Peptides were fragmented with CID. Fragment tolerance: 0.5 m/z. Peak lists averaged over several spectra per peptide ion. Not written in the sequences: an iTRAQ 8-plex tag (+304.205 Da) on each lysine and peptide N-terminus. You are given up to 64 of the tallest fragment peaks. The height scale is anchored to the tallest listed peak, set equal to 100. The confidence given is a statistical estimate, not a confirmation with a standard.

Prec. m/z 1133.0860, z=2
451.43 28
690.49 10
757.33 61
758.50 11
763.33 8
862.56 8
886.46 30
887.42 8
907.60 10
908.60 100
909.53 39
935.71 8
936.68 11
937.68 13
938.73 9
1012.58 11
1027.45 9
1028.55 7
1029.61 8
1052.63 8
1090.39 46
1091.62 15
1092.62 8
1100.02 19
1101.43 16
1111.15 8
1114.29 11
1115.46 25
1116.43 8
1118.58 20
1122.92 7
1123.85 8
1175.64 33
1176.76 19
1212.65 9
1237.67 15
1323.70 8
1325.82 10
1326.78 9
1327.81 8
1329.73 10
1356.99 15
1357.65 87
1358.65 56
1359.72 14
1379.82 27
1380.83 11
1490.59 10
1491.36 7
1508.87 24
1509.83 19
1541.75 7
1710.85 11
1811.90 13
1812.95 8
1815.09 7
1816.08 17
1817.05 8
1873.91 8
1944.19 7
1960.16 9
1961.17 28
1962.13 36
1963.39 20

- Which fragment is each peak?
  451.43 y1+ | 908.60 y5+ | 1118.58 y7+ | 1175.64 y8+ | 1379.82 y10+ | 690.49 y10++ | 1508.87 y11+ | 1710.85 y13+ | 1873.91 y14+ | 937.68 y14++ | 757.33 b4+ | 886.46 b5+ | 1090.39 b7+ | 1357.65 b10+ | 1541.75 b12+ | 1329.73 a10+ | 758.50 b4+ isotope | 887.42 b5+ isotope | 909.53 y5+ isotope | 1176.76 y8+ isotope | 1358.65 b10+ isotope | 1380.83 y10+ isotope | 1509.83 y11+ isotope

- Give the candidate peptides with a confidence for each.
  SYSDEGFGPIPSSWK (99%)